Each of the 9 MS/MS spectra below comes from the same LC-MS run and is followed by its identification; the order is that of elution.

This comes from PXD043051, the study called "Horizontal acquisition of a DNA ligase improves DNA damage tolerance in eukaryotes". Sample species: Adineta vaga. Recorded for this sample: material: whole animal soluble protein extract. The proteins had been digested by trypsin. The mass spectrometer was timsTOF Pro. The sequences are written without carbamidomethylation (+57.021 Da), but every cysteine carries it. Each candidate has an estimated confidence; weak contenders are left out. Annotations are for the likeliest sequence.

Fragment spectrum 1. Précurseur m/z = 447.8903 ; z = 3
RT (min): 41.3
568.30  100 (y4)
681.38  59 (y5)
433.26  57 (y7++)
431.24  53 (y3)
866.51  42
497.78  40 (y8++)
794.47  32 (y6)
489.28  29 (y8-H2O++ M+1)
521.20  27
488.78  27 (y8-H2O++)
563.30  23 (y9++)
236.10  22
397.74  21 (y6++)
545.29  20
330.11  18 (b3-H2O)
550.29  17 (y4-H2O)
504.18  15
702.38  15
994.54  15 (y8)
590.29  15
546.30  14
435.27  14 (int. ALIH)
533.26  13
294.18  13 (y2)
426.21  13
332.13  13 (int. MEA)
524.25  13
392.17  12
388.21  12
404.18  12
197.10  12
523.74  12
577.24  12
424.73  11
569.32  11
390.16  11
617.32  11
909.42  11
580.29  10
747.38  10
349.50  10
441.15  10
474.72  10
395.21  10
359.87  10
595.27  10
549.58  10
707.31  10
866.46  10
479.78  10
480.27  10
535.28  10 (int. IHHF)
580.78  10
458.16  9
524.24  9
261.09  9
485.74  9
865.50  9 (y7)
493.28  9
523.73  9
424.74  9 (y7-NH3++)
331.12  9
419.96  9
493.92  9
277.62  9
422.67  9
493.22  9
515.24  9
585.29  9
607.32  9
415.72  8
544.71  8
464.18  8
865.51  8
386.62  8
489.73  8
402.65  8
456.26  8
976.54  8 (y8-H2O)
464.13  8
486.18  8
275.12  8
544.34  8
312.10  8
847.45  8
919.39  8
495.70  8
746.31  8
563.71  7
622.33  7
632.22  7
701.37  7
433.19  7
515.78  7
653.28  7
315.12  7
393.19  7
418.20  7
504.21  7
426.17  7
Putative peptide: ESMEALIHHFK (prob. 99%)
Modified residues: none | Theoretical neutral mass: 1340.6547 Da | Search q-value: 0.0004

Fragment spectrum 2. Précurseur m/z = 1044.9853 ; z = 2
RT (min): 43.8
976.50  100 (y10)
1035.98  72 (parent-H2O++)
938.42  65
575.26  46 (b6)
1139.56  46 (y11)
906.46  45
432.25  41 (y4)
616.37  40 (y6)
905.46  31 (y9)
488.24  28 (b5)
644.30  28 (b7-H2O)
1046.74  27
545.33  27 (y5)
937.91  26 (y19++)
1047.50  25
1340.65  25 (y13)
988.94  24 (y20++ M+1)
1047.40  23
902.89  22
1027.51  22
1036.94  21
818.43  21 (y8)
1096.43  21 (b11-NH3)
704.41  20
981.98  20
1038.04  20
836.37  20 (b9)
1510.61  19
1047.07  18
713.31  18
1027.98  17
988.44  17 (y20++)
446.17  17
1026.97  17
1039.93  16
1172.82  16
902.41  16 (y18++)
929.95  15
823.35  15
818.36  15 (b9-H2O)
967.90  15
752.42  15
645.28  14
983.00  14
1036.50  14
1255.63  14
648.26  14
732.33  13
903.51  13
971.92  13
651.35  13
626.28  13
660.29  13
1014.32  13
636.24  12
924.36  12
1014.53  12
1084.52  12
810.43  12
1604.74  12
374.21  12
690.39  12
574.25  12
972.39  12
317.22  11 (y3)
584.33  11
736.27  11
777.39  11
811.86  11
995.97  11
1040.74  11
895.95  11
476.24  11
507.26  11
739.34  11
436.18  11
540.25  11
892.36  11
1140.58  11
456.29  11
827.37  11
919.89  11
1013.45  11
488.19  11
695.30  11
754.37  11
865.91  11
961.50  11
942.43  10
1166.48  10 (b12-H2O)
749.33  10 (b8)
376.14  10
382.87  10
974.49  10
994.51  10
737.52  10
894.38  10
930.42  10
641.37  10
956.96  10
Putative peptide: ITASDSSSSNYASDSALDAVK (prob. 99%)
Modified residues: none | Theoretical neutral mass: 2087.9495 Da | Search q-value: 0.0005

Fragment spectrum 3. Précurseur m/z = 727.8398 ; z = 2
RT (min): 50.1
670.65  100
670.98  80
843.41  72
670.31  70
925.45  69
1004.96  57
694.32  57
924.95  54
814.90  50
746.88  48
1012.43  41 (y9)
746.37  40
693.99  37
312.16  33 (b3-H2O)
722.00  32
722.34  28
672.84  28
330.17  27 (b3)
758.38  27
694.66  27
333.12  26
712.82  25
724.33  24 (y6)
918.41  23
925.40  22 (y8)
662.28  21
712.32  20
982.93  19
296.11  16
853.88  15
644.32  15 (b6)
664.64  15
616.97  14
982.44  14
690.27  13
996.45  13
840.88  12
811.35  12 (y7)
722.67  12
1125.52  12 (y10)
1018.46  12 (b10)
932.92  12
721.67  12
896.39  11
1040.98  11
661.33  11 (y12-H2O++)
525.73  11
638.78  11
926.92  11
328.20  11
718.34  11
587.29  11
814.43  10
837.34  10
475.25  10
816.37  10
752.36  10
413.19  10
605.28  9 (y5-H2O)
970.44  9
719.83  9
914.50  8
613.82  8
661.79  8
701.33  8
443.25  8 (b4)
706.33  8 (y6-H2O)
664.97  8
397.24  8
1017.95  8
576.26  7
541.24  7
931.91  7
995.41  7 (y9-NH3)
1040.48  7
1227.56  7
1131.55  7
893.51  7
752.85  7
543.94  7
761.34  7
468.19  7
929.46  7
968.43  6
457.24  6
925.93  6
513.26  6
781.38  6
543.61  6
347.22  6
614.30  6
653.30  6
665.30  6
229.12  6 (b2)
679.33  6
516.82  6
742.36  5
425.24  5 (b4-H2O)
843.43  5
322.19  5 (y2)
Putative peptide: DITLSNSTADDFR (prob. 90%)
Modified residues: none | Theoretical neutral mass: 1453.6685 Da | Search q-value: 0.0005
Probably mixed in: TACYGHFGRPEFPWEQAK, charge 3, m/z 727.67; its peaks: b3 333.12, y4 475.25, b6 690.27, y6 758.38, b7 837.34, y9 1131.55

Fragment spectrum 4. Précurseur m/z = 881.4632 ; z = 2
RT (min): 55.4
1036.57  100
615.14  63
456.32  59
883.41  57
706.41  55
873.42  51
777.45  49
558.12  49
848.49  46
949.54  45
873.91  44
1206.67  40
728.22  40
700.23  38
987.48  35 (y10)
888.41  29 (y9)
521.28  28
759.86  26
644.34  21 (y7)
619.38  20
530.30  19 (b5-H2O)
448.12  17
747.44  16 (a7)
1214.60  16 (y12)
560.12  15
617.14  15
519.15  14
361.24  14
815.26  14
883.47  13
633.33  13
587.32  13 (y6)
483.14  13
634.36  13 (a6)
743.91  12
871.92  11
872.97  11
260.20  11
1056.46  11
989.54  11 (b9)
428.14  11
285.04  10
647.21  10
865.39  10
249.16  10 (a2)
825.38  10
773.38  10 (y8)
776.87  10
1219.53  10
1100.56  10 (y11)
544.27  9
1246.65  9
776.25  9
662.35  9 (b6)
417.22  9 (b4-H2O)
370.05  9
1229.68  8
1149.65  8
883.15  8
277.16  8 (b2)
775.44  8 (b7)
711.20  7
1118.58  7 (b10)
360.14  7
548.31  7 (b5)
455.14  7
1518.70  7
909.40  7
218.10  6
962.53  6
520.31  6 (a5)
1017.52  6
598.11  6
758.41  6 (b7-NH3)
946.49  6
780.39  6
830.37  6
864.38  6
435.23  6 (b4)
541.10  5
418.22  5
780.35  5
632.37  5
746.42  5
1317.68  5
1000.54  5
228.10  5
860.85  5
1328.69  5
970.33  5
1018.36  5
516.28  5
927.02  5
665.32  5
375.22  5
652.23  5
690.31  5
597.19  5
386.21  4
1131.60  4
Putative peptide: YLASINIVDEGPNGTAK (prob. 90%)
Modified residues: none | Theoretical neutral mass: 1760.8945 Da | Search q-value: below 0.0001
Probably mixed in: SASANIYFEDQFQDK, charge 2, m/z 881.90; its peaks: b6 544.27, y5 665.32, y6 780.35, y7 909.40, y8 1056.46, y9 1219.53

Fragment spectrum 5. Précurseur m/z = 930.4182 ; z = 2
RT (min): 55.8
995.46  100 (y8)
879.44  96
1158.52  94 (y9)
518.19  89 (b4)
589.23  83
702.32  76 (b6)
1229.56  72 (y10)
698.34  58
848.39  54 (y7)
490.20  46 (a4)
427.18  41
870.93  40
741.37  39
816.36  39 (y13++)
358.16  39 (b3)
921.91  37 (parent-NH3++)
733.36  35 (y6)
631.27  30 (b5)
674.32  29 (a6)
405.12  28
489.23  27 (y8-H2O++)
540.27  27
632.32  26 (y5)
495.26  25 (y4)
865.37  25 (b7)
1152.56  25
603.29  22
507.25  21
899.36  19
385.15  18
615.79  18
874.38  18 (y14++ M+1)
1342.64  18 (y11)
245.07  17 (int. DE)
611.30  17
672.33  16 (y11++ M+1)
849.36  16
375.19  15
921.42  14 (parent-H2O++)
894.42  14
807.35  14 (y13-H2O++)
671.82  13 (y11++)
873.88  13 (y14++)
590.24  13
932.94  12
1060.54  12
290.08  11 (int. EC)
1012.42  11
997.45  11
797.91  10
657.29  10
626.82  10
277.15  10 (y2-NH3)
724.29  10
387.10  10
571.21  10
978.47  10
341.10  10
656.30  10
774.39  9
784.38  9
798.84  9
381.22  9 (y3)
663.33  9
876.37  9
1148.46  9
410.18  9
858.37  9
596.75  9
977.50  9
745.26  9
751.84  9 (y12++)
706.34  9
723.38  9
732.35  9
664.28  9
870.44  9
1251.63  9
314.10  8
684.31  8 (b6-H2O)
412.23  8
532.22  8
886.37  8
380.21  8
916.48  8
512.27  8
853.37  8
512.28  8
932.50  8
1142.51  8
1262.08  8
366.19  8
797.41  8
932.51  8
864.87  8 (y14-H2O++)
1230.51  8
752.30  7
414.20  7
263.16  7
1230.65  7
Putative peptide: IDECLAYFDTHNSFK (prob. 99%)
Modified residues: only the fixed ones | Theoretical neutral mass: 1858.8196 Da | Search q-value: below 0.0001

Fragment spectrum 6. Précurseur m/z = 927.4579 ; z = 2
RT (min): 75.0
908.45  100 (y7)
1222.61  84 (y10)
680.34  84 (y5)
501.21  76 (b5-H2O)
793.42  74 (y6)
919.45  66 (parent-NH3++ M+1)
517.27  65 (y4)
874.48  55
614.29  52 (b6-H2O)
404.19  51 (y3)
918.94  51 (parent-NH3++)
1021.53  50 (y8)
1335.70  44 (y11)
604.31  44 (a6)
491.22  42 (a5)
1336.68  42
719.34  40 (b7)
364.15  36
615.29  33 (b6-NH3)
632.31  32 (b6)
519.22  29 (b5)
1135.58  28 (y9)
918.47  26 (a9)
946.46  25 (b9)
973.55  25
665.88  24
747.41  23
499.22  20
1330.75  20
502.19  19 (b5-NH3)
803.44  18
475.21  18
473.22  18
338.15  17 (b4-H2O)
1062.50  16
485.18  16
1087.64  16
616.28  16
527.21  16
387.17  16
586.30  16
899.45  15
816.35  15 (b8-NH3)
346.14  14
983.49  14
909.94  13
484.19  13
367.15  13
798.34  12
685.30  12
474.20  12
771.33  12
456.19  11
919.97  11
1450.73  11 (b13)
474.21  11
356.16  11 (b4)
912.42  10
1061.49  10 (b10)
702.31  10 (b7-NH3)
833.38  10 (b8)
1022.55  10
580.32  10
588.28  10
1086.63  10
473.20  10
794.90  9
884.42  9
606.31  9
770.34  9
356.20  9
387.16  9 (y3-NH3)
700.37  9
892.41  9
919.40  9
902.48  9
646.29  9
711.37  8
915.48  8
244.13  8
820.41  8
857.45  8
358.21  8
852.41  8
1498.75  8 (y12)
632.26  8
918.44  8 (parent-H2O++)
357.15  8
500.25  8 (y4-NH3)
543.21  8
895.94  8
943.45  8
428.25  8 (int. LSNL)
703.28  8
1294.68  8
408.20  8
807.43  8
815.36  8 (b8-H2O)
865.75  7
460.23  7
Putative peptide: GPNSYLSNLDLYINDR (prob. 99%)
Modified residues: none | Theoretical neutral mass: 1852.8955 Da | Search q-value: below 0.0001

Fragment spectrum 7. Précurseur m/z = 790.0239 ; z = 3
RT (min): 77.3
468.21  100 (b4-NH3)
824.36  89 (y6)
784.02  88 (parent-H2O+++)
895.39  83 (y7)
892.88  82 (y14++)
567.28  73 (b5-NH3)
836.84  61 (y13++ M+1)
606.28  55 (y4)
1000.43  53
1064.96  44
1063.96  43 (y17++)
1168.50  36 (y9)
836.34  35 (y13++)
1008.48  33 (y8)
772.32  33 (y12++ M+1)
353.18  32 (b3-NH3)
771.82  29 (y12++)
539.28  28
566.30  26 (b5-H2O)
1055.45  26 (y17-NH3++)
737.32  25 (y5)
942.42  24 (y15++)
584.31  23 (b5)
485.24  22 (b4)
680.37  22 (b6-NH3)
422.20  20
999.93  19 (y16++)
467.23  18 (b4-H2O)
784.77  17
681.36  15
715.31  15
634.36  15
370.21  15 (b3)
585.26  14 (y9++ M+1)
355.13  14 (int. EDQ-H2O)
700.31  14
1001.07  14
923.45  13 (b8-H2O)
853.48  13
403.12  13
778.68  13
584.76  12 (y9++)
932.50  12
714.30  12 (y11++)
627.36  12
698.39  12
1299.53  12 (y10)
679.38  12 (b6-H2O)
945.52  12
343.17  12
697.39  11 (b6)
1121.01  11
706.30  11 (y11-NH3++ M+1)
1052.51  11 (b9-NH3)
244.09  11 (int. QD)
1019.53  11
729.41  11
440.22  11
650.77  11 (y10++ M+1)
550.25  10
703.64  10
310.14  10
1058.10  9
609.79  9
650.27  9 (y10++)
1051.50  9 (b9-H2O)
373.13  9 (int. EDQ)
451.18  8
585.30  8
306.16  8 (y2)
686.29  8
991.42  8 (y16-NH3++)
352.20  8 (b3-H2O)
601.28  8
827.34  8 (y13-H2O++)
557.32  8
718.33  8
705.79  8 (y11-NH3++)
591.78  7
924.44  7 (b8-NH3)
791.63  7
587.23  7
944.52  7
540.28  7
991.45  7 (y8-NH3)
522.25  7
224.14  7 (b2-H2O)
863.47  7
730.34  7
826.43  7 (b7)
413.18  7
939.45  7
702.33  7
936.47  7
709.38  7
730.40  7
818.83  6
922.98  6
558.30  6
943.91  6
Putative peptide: QLQDVIEDQMCLASMHYMR (prob. 99%)
Modified residues: only the fixed ones | Theoretical neutral mass: 2367.0480 Da | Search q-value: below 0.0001

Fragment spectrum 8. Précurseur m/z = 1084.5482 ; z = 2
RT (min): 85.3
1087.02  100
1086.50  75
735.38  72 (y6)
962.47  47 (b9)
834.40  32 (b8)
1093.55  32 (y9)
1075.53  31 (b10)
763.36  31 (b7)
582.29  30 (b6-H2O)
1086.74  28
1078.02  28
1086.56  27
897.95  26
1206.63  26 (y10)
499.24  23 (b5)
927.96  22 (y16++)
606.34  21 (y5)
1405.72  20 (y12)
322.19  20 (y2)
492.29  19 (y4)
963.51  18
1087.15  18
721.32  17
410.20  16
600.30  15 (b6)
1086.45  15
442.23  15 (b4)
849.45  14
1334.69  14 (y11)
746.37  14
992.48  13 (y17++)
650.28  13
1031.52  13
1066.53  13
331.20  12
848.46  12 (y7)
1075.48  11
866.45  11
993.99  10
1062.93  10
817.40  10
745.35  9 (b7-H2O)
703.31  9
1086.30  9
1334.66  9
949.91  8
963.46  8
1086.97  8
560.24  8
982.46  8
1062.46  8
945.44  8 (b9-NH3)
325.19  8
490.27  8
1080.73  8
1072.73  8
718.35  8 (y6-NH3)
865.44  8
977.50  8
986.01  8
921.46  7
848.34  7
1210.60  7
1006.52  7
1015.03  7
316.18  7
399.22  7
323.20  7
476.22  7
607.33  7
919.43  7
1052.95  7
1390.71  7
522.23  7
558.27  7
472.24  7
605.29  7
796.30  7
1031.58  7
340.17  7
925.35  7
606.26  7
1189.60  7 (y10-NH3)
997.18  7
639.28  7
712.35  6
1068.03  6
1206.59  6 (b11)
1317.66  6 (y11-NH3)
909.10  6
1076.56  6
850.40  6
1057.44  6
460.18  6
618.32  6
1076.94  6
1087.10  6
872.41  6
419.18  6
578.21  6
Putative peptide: IAEQGTYAQLMNIENGIFR (prob. 99%)
Modified residues: none | Theoretical neutral mass: 2167.0732 Da | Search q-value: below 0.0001

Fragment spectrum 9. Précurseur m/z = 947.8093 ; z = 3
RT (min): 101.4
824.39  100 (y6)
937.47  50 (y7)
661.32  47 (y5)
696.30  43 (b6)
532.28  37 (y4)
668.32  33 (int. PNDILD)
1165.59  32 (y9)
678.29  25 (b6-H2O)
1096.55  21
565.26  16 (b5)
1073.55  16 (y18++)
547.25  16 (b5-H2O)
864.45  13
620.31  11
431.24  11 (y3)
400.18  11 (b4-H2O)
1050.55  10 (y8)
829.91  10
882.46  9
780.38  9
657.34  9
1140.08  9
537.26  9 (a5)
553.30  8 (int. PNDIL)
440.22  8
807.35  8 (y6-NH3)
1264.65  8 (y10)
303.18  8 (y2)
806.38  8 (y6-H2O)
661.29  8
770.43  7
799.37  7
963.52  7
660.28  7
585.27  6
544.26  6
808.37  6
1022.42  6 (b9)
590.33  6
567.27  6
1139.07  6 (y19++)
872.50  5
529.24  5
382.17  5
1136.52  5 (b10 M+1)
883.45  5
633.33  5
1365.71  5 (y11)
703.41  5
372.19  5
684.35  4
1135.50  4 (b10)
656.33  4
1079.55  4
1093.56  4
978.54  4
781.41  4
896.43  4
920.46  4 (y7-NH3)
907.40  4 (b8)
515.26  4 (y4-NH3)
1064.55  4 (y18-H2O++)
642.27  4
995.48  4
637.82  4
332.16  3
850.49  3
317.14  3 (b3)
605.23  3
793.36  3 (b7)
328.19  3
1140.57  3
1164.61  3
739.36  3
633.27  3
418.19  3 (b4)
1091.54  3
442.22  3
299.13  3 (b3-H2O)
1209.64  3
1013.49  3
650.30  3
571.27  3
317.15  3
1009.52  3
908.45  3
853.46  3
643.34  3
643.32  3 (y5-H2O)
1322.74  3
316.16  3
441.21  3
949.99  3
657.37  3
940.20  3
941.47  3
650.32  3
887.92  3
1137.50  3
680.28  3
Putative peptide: SQTTFMPNDILDLTVDLLYETQQR (prob. 99%)
Modified residues: none | Theoretical neutral mass: 2840.3902 Da | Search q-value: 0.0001